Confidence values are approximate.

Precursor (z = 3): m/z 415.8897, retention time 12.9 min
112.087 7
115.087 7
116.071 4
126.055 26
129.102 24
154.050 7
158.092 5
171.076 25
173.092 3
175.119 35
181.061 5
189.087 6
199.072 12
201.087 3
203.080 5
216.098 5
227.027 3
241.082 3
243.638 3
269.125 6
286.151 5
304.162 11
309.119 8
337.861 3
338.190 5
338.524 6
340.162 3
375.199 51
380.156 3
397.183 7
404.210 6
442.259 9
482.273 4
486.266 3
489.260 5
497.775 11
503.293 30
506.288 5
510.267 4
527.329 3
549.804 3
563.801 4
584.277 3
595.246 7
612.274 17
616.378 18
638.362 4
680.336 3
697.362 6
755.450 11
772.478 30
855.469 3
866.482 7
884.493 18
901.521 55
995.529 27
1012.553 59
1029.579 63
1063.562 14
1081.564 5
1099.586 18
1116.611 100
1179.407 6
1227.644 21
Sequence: ESQERIKAER
Posterior probability: 0.70
Not ruled out: DTQERIKAER (confidence 0.30)
The fragments do not clearly separate these candidates.
Ion assignments, taking the likeliest candidate:
112.087	imm(R-NH3)
158.092	y1-NH3
173.092	internal-AE-CO
175.119	y1
189.087	a2
199.072	b2-H2O
201.087	internal-AE
216.098	internal-SQ
243.638	y4-NH3²⁺
286.151	y2-H2O
304.162	y2
375.199	y3
442.259	y7-H2O²⁺
486.266	y4-NH3
503.293	y4
506.288	y8-H2O²⁺
527.329	internal-ERIK
549.804	y9-H2O²⁺
612.274	b5-H2O
616.378	y5
755.450	y6-NH3
772.478	y6
884.493	y7-NH3
901.521	y7
1012.553	y8-NH3
1029.579	y8
1099.586	y9-NH3
1116.611	y9

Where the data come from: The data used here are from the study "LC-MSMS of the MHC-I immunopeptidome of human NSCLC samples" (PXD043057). The specimen is from Homo sapiens. The sample: material: lung tumor tissue; clinical group: non-small cell lung carcinoma; extract: MHC class I immunoprecipitation (W6/32), eluted peptides. No protease step here; the peptides were measured undigested. Spectra were acquired on orbitrap.